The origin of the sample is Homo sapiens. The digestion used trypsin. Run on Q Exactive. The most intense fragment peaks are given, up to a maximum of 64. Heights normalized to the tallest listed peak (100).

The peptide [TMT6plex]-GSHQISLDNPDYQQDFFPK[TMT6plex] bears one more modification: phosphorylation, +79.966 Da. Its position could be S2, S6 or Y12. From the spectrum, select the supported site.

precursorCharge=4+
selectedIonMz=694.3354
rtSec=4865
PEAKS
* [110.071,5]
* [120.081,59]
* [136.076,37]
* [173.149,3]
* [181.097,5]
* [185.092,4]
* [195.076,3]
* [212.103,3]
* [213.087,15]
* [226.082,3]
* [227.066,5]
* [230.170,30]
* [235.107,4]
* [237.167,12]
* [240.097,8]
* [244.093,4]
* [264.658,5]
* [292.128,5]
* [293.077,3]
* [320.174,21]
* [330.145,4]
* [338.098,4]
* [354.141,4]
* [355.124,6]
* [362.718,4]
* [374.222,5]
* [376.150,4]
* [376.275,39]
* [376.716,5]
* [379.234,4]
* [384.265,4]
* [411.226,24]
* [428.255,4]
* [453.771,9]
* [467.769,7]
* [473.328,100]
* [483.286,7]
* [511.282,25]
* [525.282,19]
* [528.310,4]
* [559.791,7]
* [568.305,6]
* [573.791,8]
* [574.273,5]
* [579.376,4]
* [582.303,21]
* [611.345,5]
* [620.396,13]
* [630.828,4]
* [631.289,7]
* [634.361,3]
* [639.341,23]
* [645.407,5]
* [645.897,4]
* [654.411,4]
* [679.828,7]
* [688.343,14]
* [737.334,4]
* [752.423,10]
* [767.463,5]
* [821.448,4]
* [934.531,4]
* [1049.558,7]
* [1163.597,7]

The modification must be on S6, not on S2, to fit b4(2+) at 320.174, b3 at 511.282 and b4 at 639.341. S6 accounts for b8(2+) at 574.273, b9(2+) at 631.289 and b11(2+) at 737.334, which Y12 cannot do. The location is S6: [TMT6plex]-GSHQIS[Phospho]LDNPDYQQDFFPK[TMT6plex].

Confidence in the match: 0.99
What each peak is:
376.275 → y1
473.328 → y2
237.167 → y2(2+)
620.396 → y3
767.463 → y4
374.222 → b2
511.282 → b3
639.341 → b4
320.174 → b4(2+)
752.423 → b5
376.716 → b5(2+)
574.273 → b8(2+)
631.289 → b9(2+)
737.334 → b11(2+)
821.448 → b6-H3PO4
411.226 → b6-H3PO4(2+)
934.531 → b7-H3PO4
467.769 → b7-H3PO4(2+)
1049.558 → b8-H3PO4
525.282 → b8-H3PO4(2+)
1163.597 → b9-H3PO4
582.303 → b9-H3PO4(2+)
630.828 → b10-H3PO4(2+)
688.343 → b11-H3PO4(2+)
483.286 → a3
611.345 → a4
185.092 → int. PD-CO
212.103 → int. NP
213.087 → int. PD
244.093 → int. QD
292.128 → int. YQ
376.150 → int. PDY
110.071 → immonium H
120.081 → immonium F
136.076 → immonium Y
230.170 → cleaved tag